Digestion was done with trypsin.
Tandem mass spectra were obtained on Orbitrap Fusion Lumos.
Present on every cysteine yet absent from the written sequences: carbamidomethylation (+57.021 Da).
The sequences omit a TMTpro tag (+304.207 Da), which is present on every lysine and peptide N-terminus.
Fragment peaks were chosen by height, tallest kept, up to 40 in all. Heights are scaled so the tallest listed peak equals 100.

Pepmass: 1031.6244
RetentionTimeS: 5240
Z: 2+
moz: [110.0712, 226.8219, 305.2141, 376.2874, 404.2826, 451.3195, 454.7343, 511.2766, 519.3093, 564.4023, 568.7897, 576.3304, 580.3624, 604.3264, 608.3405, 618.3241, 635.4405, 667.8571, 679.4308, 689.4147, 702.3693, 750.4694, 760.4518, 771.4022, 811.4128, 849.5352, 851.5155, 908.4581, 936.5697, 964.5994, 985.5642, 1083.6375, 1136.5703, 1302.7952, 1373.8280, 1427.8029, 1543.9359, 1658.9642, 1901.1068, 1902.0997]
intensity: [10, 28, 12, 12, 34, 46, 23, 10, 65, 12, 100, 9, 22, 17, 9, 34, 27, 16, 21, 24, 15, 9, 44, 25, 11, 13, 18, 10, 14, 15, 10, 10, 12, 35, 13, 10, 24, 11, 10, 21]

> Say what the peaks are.
451.3195: y1, 564.4023: y2, 635.4405: y3, 750.4694: y4, 851.5155: y5, 964.5994: y6, 1302.7952: y10, 1373.8280: y11, 1543.9359: y13, 1658.9642: y14, 404.2826: b1, 519.3093: b2, 576.3304: b3, 689.4147: b4, 760.4518: b5, 985.5642: b8, 1427.8029: b12, 376.2874: a1, 305.2141: cleaved tag

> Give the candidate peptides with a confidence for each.
1) VN(deam)GIAPGAILTDALK | 99%

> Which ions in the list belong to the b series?
b1, b2, b3, b4, b5, b8 and b12.

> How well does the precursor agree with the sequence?
Error in ppm: +0.6 (calculated m/z 1031.6238).